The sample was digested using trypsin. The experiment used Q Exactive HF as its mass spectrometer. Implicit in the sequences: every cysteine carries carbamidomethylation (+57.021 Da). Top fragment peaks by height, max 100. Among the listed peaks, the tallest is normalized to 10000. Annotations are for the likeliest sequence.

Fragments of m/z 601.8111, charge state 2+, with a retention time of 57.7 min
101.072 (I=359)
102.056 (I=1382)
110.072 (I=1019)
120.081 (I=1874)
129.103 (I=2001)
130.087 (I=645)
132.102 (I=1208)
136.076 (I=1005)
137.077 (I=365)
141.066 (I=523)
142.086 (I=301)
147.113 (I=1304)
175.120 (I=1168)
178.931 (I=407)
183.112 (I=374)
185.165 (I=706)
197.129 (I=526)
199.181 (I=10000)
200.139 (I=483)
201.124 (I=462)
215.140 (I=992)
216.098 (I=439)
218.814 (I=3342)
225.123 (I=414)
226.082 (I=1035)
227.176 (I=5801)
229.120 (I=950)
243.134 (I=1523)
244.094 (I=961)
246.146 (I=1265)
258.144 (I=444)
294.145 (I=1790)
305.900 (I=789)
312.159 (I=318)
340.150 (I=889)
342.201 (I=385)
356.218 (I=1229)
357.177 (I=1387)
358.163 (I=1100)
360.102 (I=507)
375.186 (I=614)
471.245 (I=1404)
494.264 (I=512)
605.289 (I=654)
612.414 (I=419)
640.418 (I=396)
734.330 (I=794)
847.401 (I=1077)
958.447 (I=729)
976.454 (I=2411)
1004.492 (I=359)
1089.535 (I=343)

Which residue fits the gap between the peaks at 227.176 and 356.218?
The step is 129.042; glutamate (E) has residue mass 129.043 and matches it.

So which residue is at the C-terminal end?
Lysine, i.e. K.

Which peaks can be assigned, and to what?
199.181 is a2, 227.176 is b2, 976.454 is y8, 129.103 is y1-H2O, 243.134 is IE internal, 102.056 is imm. E, 147.113 is y1, 356.218 is b3, 358.163 is IED internal, 847.401 is y7, 215.140 is IE-CO internal, 229.120 is VE internal, 340.150 is IED-H2O internal, 734.330 is y6, 958.447 is y8-H2O, 605.289 is y5, 130.087 is y1-NH3, 360.102 is EDD internal, 201.124 is VE-CO internal, 258.144 is y2-H2O, 225.123 is IE-H2O internal, 1089.535 is y9

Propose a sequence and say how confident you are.
IIEIEDDVEK 0.99

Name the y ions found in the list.
y1, y5, y6, y7, y8 and y9.

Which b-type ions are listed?
b2 and b3.